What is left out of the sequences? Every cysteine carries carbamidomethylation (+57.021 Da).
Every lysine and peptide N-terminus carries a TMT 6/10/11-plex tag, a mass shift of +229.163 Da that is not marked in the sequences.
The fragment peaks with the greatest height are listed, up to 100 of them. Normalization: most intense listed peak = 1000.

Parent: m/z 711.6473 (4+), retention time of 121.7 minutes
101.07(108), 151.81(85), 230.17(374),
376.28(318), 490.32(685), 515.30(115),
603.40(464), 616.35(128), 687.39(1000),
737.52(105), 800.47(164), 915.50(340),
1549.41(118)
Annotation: y1 +K at 376.28, y2 +N at 490.32, y3 +L at 603.40, b3 +EVG at 515.30, b4 +T at 616.35, b5 +A at 687.39, b6 +I at 800.47, b7 +D at 915.50, imm(Q) at 101.07, tag ion at 230.17
Top candidate: EVGTAIDQATGVILEQATDVLNK (0.90)
PTMs: only the fixed ones; Molecular formula: C118[13C]8H213N29[15N]2O42; Calculated mass: 2842.5693 Da; Precursor error: -3.3 ppm; Explained intensity: 92%; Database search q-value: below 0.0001; From protein: Atlastin-3 isoform X1 (atl3, A0AC58H670); Protein positions: 476-498; Observed mass: 2842.560 Da

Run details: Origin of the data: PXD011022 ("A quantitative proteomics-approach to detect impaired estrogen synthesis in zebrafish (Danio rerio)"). Organism of origin: Danio rerio. The sample: material: testis; time: 21 days exposure. The digest was prepared with trypsin. Instrument = Q Exactive.